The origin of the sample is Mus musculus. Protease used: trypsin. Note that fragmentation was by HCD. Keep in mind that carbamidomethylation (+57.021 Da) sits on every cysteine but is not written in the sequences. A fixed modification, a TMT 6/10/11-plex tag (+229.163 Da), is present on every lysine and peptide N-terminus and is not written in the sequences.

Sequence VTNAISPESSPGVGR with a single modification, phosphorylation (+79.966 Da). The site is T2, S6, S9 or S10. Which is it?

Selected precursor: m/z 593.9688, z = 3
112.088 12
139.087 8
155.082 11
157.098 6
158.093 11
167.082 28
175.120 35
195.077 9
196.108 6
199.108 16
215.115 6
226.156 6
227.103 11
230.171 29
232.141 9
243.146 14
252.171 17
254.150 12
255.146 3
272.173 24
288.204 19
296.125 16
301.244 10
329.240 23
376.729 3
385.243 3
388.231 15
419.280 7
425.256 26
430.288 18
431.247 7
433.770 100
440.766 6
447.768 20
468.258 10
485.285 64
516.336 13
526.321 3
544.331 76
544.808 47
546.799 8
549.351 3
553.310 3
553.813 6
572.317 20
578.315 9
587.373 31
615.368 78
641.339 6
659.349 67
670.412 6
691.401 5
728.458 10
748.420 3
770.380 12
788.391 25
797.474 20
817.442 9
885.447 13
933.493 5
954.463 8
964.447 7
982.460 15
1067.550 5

Putting the modification on S6 matches y7+ at 659.349, y8+ at 788.391 and y9+ at 885.447; putting it on S9 does not. Evidence: b2+ at 430.288, b3+ at 544.331 and b4+ at 615.368. Fits S6. Does not fit T2. ion(s): y6+ at 572.317, y7+ at 659.349 and y8+ at 788.391 | fits: S6 | does not fit: S10. Modification site S6, peptide VTNAIS[Phospho]PESSPGVGR.

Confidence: 0.99
Ions assigned:
615.368 b4+
544.331 b3+
659.349 y7+
485.285 y5+
175.120 y1+
587.373 a4+
230.171 tag ion
788.391 y8+
329.240 b1+
797.474 b6-H3PO4+
572.317 y6+
430.288 b2+
199.108 int. PE-CO
388.231 y4+
243.146 y5++
885.447 y9+
516.336 a3+
770.380 y8-H2O+
112.088 imm. R-NH3
254.150 int. PGV
155.082 int. PG
227.103 int. PE
158.093 y1-NH3+
728.458 b5+
468.258 y5-NH3+
301.244 a1+
232.141 y2+
954.463 y10-H3PO4+
157.098 int. GV
641.339 y7-H2O+
215.115 y2-NH3+
1067.550 y11-H3PO4+
526.321 b3-H2O+